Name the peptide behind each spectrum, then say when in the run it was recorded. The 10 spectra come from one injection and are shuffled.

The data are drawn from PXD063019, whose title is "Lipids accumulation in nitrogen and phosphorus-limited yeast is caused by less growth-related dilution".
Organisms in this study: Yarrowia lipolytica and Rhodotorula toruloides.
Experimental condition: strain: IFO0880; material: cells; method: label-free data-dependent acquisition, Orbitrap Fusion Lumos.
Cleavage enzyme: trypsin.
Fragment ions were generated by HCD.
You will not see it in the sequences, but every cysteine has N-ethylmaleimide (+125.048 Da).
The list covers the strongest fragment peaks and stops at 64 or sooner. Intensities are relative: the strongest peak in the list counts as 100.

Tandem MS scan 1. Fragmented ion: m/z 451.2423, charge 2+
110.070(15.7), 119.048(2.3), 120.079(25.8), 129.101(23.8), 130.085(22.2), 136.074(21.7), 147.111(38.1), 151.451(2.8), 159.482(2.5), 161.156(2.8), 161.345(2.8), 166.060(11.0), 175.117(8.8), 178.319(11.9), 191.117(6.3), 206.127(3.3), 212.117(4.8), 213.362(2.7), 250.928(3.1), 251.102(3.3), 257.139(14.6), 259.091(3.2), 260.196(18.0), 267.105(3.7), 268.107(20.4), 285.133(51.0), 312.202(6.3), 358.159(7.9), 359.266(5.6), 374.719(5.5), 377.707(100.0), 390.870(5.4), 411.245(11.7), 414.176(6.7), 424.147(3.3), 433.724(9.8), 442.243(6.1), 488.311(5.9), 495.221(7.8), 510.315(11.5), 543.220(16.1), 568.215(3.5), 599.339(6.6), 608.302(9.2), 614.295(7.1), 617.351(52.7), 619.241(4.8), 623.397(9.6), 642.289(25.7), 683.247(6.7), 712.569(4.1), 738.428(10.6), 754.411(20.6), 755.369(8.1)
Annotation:
147.11: y1 +K
260.20: y2 +L
359.27: y3 +V
488.31: y4 +E
617.35: y5 +E
754.41: y6 +H
377.71: y6++
285.13: b2 +FH
414.18: b3 +E
543.22: b4 +E
642.29: b5 +V
755.37: b6 +L
129.10: y1-H2O
130.09: y1-NH3
599.34: y5-H2O
257.14: a2
614.30: a5
442.24: precursor-H2O++
259.09: internal EE
358.16: internal EEV
495.22: internal HEEV
110.07: H immonium
120.08: F immonium
Best candidate: FHEEVLK [0.99]
Elution time: 27.6 minutes

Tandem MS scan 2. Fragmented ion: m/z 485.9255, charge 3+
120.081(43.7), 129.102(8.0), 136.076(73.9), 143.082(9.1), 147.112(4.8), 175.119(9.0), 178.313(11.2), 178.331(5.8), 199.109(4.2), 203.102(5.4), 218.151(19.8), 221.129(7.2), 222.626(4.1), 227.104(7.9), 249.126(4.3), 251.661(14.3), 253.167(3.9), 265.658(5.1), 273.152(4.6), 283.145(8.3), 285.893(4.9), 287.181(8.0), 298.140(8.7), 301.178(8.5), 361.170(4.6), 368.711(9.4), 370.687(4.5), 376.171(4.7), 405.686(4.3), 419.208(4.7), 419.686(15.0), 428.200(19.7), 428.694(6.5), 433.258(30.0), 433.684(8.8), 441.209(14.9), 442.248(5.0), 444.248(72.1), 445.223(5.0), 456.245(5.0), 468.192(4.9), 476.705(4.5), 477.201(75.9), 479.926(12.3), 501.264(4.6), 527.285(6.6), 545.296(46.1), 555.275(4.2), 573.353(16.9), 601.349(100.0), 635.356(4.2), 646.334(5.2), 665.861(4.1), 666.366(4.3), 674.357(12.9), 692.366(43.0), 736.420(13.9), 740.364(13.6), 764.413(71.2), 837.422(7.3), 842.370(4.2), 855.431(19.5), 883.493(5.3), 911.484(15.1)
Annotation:
147.11: y1 +K
218.15: y2 +A
444.25: y4 +PE
222.63: y4++
545.30: y5 +T
273.15: y5++
692.37: y6 +F
855.43: y7 +Y
433.26: b3 +IRY
265.66: b4++ +P
601.35: b5 +A
301.18: b5++
764.41: b6 +Y
911.48: b7 +F
456.25: b7++
129.10: y1-H2O
527.29: y5-H2O
674.36: y6-H2O
837.42: y7-H2O
419.21: y7-H2O++
253.17: b2-NH3
646.33: b11-H2O++
573.35: a5
736.42: a6
883.49: a7
479.93: precursor-H2O+++
199.11: internal TP
221.13: internal FT-CO
227.10: internal PE
249.13: internal FT
298.14: internal PEA
120.08: F immonium
136.08: Y immonium
Best candidate: IRYPAYFTPEAK [0.99]
Elution time: 48.9 minutes

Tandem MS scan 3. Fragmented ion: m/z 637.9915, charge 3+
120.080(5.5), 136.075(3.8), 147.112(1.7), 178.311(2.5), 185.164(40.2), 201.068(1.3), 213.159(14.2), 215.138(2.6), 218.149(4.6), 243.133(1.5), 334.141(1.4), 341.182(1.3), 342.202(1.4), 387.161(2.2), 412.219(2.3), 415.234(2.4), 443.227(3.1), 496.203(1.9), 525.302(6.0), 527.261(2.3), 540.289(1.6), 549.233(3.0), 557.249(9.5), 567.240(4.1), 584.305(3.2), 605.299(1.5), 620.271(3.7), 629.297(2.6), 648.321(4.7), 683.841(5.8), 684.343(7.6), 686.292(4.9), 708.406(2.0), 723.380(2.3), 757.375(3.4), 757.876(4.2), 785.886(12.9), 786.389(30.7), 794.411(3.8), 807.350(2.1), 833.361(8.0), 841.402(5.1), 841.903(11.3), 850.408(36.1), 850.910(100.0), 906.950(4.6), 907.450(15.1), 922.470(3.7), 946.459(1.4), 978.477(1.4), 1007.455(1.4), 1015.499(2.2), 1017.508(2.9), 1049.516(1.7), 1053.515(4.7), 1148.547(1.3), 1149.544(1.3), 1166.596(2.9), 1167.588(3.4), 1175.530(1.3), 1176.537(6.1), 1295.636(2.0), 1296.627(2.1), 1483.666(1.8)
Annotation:
147.11: y1 +K
218.15: y2 +A
723.38: y6
794.41: y7 +A
922.47: y8 +Q
1053.52: y9 +M
527.26: y9++
1166.60: y10 +L
1295.64: y11 +E
648.32: y11++
683.84: y12++ +A
757.38: y13++ +F
785.89: y14++ +G
850.41: y15++ +E
906.95: y16++ +I
213.16: b2 +VI
342.20: b3 +E
841.40: y15-H2O++
841.90: y15-NH3++
185.16: a2
215.14: internal IE-CO
243.13: internal IE
334.14: internal EGF
120.08: F immonium
136.08: Y immonium
684.34: y12++ iso1
757.88: y13++ iso1
Best candidate: VIEGFAELMQAYRGEAK [0.99]
Elution time: 76.8 minutes

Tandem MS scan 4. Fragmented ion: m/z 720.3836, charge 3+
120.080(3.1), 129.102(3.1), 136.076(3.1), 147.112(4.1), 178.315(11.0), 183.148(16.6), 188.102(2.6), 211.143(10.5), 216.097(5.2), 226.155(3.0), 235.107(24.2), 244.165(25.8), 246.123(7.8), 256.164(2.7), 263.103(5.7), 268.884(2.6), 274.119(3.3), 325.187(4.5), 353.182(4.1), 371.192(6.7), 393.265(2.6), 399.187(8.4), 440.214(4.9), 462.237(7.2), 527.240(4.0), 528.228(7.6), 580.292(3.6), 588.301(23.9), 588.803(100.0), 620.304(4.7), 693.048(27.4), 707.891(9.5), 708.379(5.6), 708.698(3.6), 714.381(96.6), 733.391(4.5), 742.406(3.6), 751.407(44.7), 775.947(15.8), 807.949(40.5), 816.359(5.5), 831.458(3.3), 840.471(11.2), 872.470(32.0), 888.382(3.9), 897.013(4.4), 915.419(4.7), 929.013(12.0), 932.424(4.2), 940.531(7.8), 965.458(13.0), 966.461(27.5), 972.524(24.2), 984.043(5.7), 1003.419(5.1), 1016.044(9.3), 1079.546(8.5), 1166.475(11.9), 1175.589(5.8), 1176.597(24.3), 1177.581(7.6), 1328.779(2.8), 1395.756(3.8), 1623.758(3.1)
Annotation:
147.11: y1 +K
462.24: y4 +PM(ox)A
620.30: y6 +AS
733.39: y7 +L
707.89: y13++
751.41: y14++ +S
807.95: y15++ +L
872.47: y16++ +E
929.01: y17++ +L
972.52: y18++ +S
1016.04: y19++ +S
216.10: b2 +QS
129.10: y1-H2O
742.41: y14-H2O++
775.95: y15-CH4SO++
840.47: y16-CH4SO++
897.01: y17-CH4SO++
940.53: y18-CH4SO++
984.04: y19-CH4SO++
399.19: b4-NH3
527.24: b5-H2O
528.23: b5-NH3
188.10: a2
714.38: precursor-H2O+++
Best candidate: QSSLELSSDRPIILASPM(ox)AK [0.99]
Elution time: 61.2 minutes

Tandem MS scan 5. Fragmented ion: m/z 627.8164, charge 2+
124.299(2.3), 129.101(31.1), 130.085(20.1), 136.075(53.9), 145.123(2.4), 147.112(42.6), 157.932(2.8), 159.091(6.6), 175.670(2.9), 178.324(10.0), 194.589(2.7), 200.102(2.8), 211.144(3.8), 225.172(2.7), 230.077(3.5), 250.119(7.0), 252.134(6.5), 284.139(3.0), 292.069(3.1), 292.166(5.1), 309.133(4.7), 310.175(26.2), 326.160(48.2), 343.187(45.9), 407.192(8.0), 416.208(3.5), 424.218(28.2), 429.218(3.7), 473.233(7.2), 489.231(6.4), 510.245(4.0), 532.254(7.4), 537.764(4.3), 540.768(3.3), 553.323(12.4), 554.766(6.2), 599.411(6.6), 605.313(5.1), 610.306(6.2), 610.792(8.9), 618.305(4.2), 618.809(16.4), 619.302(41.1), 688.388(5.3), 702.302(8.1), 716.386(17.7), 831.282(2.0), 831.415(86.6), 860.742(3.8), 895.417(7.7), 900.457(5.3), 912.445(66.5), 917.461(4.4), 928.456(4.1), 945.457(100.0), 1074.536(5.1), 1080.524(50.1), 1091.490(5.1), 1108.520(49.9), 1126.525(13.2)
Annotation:
147.11: y1 +K
310.18: y2 +Y
424.22: y3 +N
702.30: y5 +YD
912.45: y7 +PL
343.19: b2 +WR
553.32: b4 +PL
716.39: b5 +Y
831.42: b6 +D
416.21: b6++
945.46: b7 +N
473.23: b7++
1108.52: b8 +Y
554.77: b8++
129.10: y1-H2O
130.09: y1-NH3
292.17: y2-H2O
407.19: y3-NH3
895.42: y7-NH3
326.16: b2-NH3
1091.49: b8-NH3
688.39: a5
917.46: a7
1080.52: a8
618.81: precursor-H2O++
619.30: precursor-NH3++
211.14: internal PL
230.08: internal DN
489.23: internal PLYD
136.08: Y immonium
159.09: W immonium
Best candidate: WRPLYDNYK [0.99]
Elution time: 42.0 minutes

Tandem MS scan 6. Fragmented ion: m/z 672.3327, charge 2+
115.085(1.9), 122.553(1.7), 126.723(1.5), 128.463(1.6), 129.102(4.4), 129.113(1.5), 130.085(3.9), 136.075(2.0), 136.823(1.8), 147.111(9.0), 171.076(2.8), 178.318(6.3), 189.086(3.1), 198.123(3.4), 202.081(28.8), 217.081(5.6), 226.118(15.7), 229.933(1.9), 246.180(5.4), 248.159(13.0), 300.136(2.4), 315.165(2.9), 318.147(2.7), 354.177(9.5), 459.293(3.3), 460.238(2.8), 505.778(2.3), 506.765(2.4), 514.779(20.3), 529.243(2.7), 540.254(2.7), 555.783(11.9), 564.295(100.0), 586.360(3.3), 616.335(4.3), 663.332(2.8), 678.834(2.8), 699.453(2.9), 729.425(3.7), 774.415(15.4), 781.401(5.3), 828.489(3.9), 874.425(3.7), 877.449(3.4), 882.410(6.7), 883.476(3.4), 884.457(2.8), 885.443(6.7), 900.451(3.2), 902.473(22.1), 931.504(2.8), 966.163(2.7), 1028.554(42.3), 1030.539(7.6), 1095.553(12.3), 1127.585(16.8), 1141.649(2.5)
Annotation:
147.11: y1 +K
246.18: y2 +V
459.29: y4 +NV
774.42: y6 +WE
902.47: y7 +Q
1030.54: y8 +Q
1127.59: y9 +P
564.30: y9++
217.08: b2 +TD
129.10: y1-H2O
130.09: y1-NH3
884.46: y7-H2O
885.44: y7-NH3
506.77: y8-H2O++
555.78: y9-NH3++
189.09: a2
663.33: precursor-H2O++
198.12: internal PQ-CO
226.12: internal PQ
354.18: internal PQQ
529.24: internal WENV
540.25: internal PQQW
Best candidate: TDPQQWENVVK [0.99]
Elution time: 50.1 minutes

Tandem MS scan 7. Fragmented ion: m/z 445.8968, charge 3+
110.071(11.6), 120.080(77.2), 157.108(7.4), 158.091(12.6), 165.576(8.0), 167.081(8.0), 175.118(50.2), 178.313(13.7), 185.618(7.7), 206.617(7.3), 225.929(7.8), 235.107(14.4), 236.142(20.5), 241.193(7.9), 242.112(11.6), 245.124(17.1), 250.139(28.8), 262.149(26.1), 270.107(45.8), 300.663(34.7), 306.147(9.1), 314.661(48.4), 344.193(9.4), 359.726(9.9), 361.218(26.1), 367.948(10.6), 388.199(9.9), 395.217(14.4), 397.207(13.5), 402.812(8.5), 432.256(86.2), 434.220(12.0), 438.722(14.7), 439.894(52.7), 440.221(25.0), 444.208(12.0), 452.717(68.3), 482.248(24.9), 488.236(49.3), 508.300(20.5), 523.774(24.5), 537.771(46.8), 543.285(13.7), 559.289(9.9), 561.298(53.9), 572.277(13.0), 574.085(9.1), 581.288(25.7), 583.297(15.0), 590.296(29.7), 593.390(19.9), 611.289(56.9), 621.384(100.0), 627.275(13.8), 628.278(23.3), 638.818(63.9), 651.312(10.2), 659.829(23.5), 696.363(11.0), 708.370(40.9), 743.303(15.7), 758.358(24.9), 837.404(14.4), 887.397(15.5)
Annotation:
175.12: y1 +R
262.15: y2 +S
361.22: y3 +V
432.26: y4 +A
561.30: y5 +E
708.37: y6 +F
837.40: y7 +E
590.30: y10++ +RGE
157.11: b2++ +RR
185.62: b3++ +G
250.14: b4++ +E
314.66: b5++ +E
388.20: b6++ +F
452.72: b7++ +E
488.24: b8++ +A
537.77: b9++ +V
581.29: b10++ +S
158.09: y1-NH3
245.12: y2-NH3
344.19: y3-NH3
543.29: y5-H2O
482.25: b4-NH3
611.29: b5-NH3
306.15: b5-NH3++
758.36: b6-NH3
887.40: b7-NH3
444.21: b7-NH3++
572.28: b10-H2O++
439.89: precursor-H2O+++
440.22: precursor-NH3+++
120.08: F immonium
Best candidate: RRGEEFEAVSR [0.99]
Elution time: 20.6 minutes

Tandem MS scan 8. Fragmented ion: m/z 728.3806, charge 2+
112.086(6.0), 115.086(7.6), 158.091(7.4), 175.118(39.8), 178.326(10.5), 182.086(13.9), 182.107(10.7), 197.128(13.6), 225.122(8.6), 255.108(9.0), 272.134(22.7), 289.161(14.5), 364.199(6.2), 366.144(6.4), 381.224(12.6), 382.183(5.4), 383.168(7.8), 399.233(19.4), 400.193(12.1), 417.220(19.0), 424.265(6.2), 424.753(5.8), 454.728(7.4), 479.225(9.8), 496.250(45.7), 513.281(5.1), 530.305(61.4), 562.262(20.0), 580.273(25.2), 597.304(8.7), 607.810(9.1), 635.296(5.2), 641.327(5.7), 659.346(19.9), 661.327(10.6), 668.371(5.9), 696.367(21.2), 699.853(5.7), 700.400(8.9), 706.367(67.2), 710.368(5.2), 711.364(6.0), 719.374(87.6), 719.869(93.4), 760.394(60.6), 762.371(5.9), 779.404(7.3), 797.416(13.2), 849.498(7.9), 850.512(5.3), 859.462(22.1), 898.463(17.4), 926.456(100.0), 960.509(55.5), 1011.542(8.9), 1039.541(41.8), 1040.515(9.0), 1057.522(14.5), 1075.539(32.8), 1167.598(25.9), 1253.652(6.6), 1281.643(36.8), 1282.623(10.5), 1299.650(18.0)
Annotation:
175.12: y1 +R
289.16: y2 +N
417.22: y3 +Q
530.31: y4 +I
659.35: y5 +E
760.39: y6 +T
859.46: y7 +V
960.51: y8 +T
1075.54: y9 +D
225.12: b2 +(pyro)-QL
381.22: b3 +R
496.25: b4 +D
597.30: b5 +T
696.37: b6 +V
797.42: b7 +T
926.46: b8 +E
1039.54: b9 +I
1167.60: b10 +Q
1281.64: b11 +N
641.33: b11++
158.09: y1-NH3
272.13: y2-NH3
400.19: y3-NH3
513.28: y4-NH3
1057.52: y9-H2O
607.81: y10-NH3++
364.20: b3-NH3
479.23: b4-NH3
580.27: b5-NH3
779.40: b7-H2O
454.73: b8-H2O++
197.13: a2
668.37: a6
898.46: a8
1011.54: a9
1253.65: a11
719.37: precursor-H2O++
719.87: precursor-NH3++
112.09: R-NH3 immonium
Best candidate: (pyro)-QLRDTVTEIQNR [0.99]
Elution time: 47.0 minutes

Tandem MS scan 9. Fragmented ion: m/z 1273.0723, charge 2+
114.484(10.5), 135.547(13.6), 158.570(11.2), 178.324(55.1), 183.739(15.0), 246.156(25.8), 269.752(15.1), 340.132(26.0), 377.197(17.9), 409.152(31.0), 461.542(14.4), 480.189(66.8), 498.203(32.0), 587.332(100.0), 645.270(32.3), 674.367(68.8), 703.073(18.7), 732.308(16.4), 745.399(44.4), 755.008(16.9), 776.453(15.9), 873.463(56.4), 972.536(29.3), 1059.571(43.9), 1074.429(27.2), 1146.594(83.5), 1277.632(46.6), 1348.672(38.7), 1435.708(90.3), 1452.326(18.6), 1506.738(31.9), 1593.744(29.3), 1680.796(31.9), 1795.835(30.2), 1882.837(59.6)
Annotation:
246.16: y2 +AR
377.20: y3 +M
587.33: y5 +PI
674.37: y6 +S
745.40: y7 +A
873.46: y8 +Q
972.54: y9 +V
1059.57: y10 +S
1146.59: y11 +S
1277.63: y12 +M
1348.67: y13 +A
1435.71: y14 +S
1506.74: y15 +A
1680.80: y17 +SS
1795.84: y18 +D
1882.84: y19 +S
340.13: b3-H2O
498.20: b5-H2O
645.27: b6-H2O
732.31: b7-H2O
Best candidate: EPMSAFSDSSASAMSSVQASPIMAR [0.99]
Elution time: 71.3 minutes

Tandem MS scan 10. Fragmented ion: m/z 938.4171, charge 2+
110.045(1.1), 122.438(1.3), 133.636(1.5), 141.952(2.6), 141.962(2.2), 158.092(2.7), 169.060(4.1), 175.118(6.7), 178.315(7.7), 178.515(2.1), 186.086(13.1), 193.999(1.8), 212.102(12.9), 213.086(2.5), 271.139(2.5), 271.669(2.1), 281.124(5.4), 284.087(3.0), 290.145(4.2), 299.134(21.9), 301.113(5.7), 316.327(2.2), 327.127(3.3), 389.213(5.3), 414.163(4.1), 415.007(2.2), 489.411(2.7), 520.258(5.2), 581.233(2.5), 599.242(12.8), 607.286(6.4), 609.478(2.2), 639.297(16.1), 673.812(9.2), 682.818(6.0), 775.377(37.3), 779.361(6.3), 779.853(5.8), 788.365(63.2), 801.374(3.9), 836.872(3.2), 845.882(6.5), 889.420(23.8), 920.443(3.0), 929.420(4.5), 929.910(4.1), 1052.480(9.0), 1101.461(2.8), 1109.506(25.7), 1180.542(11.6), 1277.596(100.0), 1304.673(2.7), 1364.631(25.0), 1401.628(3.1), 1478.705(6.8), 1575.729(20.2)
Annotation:
175.12: y1 +R
290.15: y2 +D
389.21: y3 +V
520.26: y4 +M
607.29: y5 +S
775.38: y7 +PA
889.42: y8 +N
1052.48: y9 +Y
1109.51: y10 +G
1180.54: y11 +A
1277.60: y12 +P
639.30: y12++
1364.63: y13 +S
682.82: y13++
1575.73: y15 +PN
788.37: y15++
845.88: y16++ +D
186.09: b2 +NA
301.11: b3 +D
599.24: b6 +PNS
1101.46: b11
673.81: y13-H2O++
779.36: y15-H2O++
779.85: y15-NH3++
836.87: y16-H2O++
169.06: b2-NH3
284.09: b3-NH3
581.23: b6-H2O
158.09: a2
929.42: precursor-H2O++
929.91: precursor-NH3++
212.10: internal PN
213.09: internal DP
281.12: internal PNS-H2O
299.13: internal PNS
327.13: internal DPN
414.16: internal DPNS
Best candidate: NADPNSPAGYNPASMVDR [0.99]
Elution time: 50.7 minutes